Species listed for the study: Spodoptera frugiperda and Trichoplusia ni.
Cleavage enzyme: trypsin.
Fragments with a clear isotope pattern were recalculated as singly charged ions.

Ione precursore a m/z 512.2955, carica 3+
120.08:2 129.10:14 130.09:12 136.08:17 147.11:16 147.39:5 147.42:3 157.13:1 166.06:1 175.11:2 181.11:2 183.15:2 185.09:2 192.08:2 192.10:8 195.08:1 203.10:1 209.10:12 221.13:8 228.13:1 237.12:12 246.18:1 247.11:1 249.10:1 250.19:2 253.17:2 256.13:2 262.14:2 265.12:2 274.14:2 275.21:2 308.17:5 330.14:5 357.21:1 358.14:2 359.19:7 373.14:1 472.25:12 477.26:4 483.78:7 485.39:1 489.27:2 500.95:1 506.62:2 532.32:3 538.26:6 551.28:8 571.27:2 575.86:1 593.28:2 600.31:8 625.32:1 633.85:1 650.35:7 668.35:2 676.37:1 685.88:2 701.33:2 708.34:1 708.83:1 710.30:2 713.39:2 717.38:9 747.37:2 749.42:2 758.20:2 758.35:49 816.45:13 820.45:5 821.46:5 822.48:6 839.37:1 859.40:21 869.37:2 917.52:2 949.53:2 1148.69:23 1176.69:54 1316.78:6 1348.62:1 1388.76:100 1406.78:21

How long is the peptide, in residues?
Residue count: 13.

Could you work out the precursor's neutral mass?
1533.865 Da; that is (m/z − 1.00728) times 3.

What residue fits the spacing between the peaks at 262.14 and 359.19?
The peaks are 97.05 apart, matching proline (P) with residue mass 97.05.

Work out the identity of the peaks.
[(147.11, "y1 +K"), (262.14, "y2 +D"), (359.19, "y3 +P"), (822.48, "y7"), (532.32, "y9^2 +QL"), (472.25, "b4"), (600.31, "b5 +Q"), (713.39, "b6 +L"), (483.78, "b8^2 +PR"), (1176.69, "b10 +PL"), (1388.76, "b12 +PD"), (129.10, "y1-18"), (130.09, "y1-17"), (253.17, "b2-17"), (949.53, "b8-17"), (685.88, "b12-18^2"), (1148.69, "a10"), (506.62, "precursor-17^3")]

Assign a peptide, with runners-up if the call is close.
LRSDQLPRPLPDK
Probability correct: 99%

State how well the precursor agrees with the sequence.
With a calculated m/z of 512.2949, the error comes to +1.3 ppm.